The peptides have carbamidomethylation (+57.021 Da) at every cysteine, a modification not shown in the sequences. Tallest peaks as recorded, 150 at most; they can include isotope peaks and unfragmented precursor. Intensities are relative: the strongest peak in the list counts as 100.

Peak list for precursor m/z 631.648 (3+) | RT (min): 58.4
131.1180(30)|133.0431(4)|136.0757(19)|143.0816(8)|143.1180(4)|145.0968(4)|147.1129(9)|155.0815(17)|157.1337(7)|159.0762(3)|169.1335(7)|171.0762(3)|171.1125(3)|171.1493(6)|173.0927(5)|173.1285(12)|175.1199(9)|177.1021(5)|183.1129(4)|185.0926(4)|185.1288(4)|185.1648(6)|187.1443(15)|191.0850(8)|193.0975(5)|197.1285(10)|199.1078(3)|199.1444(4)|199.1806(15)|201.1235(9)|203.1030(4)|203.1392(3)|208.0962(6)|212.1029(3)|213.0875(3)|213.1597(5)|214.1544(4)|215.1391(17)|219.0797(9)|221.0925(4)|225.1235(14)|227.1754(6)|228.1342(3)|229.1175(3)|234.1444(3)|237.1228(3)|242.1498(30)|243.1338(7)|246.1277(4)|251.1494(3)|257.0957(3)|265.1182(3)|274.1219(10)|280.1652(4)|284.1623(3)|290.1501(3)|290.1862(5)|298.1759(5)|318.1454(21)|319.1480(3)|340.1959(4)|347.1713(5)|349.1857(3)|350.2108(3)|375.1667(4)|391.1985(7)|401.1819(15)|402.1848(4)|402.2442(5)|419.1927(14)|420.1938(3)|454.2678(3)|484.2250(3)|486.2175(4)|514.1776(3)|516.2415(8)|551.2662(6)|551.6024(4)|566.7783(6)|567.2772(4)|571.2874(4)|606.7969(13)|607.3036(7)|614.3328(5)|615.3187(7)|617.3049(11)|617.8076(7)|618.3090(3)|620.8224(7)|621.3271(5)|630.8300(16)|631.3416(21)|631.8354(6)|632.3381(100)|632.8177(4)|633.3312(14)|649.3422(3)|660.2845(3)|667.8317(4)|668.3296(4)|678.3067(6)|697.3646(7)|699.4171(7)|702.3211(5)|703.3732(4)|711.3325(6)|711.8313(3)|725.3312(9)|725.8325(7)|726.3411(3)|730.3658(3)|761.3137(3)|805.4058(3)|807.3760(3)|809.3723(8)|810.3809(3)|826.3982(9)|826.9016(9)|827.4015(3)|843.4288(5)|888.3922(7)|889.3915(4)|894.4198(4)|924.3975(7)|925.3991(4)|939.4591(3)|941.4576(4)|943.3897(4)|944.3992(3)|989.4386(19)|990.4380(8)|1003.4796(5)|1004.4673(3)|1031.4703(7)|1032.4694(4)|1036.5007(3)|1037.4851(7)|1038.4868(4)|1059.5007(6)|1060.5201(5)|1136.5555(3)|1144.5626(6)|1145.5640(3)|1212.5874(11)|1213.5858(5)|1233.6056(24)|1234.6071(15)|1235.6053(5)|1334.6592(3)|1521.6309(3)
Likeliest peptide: IQPGYTPVIDCHTAHIA [0.99]
Chemical formula: C84H129N23O25S; Calculated monoisotopic mass: 1891.9251 Da; Precursor neutral mass: 1891.922 Da
Identified fragments: y2 = 203.1392, y3 = 340.1959, y6 = 649.3422, y7 = 809.3723, y8 = 924.3975, y9 = 1037.4851, y10 = 1136.5555, y11 = 1233.6056, y11++ = 617.3049, y12 = 1334.6592, y12++ = 667.8317, y15++ = 826.3982, y15+++ = 551.2662, b2 = 242.1498, y2-H2O = 185.1288, b2-NH3 = 225.1235, a2 = 214.1544, imm(C(cam)) = 133.0431, imm(Y) = 136.0757, y15+++ iso1 = 551.6024, y11++ iso1 = 617.8076, y11++ iso2 = 618.3090, y12++ iso1 = 668.3296, y7 iso1 = 810.3809, y15++ iso1 = 826.9016, y15++ iso2 = 827.4015, y8 iso1 = 925.3991, y9 iso1 = 1038.4868, y11 iso1 = 1234.6071, y11 iso2 = 1235.6053

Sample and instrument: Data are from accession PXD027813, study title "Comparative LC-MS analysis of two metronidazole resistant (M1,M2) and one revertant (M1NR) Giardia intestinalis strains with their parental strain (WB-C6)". The origin of the sample is Giardia lamblia ATCC 50803. Recorded for this sample: material: trophozoite cells; medium: TYI-S-33; strain: WB-C6; genotype: parental, metronidazole sensitive. The digesting enzyme was trypsin. Precursors were fragmented using HCD; instrument: Q Exactive Plus.